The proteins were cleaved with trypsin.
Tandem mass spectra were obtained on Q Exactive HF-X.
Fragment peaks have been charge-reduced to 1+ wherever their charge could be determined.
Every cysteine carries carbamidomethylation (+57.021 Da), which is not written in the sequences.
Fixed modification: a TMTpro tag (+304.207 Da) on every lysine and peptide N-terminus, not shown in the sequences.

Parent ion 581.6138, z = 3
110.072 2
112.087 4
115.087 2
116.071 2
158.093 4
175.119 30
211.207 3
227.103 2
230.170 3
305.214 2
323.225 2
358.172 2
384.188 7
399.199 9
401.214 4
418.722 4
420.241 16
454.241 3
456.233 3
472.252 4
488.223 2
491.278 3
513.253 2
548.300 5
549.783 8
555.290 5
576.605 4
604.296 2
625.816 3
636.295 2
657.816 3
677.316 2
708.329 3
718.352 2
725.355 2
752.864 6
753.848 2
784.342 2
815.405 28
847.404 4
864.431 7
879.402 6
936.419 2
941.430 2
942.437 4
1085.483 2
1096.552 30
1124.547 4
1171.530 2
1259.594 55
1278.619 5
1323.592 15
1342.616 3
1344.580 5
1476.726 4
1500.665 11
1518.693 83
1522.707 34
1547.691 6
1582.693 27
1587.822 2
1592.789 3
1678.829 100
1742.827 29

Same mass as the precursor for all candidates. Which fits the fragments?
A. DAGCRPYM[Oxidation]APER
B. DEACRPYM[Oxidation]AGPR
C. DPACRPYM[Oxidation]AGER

A, DAGCRPYM[Oxidation]APER. Ion types: b and y; matched: 13 for A, 3 for B and 3 for C.

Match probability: 99%
Annotation: 175.119 (y1), 401.214 (y3), 472.252 (y4), 879.402 (y7), 1323.592 (y11), 420.241 (b1), 491.278 (b2), 548.300 (b3), 708.329 (b4), 864.431 (b5), 1124.547 (b7), 636.295 (b8^2), 1342.616 (b9), 158.093 (y1-17), 384.188 (y3-17), 454.241 (y4-18), 555.290 (y5-64), 718.352 (y6-64), 815.405 (y7-64), 1259.594 (y11-64), 847.404 (b5-17), 1278.619 (b9-64), 1096.552 (a7), 1742.827 (p), 112.087 (immonium R-17), 305.214 (cleaved tag)